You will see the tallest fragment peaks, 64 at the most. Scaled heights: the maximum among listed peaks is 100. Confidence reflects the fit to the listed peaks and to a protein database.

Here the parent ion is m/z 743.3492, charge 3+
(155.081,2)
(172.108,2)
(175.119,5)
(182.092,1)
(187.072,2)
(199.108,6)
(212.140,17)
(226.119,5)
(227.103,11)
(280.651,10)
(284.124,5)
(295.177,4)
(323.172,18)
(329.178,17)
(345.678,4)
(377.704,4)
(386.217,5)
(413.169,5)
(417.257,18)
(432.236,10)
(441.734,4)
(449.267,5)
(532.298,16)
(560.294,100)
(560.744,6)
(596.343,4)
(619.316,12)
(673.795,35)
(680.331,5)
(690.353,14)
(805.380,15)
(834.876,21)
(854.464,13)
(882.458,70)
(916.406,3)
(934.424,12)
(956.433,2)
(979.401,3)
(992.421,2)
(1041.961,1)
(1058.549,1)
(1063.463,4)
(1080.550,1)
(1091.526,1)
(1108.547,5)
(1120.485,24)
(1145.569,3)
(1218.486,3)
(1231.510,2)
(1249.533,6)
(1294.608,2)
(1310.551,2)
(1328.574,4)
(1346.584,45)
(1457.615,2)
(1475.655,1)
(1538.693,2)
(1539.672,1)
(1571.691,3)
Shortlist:
- RFQQPPQPEGEEDASDGGRK	99%
PTMs: none
Backbone bonds with an ion: 13 of 19
Organism: Mus musculus
Neutral mass: 2227.026 Da
Fragment assignments: 560.294 b4, 882.458 b7, 1346.584 y13, 673.795 y13++, 1120.485 y11, 834.876 y16++, 323.172 internal QPP, 417.257 y4, 329.178 b5++, 532.298 a4, 805.380 y8, 690.353 y7, 854.464 a7, 934.424 y9, 619.316 y6, 227.103 internal PE, 280.651 b4++, 432.236 b3, 560.744 y11++, 1249.533 y12, 199.108 internal PE-CO, 284.124 internal PEG, 413.169 internal PEGE, 1108.547 b9, 226.119 internal QP, 345.678 y7++, 1063.463 y10, 441.734 b7++, 1328.574 y13-H2O, 377.704 b6++, 1571.691 y15, 916.406 y9-H2O, 187.072 internal EG, 1231.510 y12-H2O, 172.108 y3-NH3++, 1294.608 b11, 1538.693 b13, 1457.615 y14-NH3, 1091.526 b9-NH3

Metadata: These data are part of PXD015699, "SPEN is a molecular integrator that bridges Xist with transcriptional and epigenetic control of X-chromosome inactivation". Derived from Mus musculus. Experimental condition: material: nuclear extract; extract: GFP-trap immunoprecipitate. Enzyme: trypsin. How were the spectra acquired? On Q Exactive HF-X, using HCD.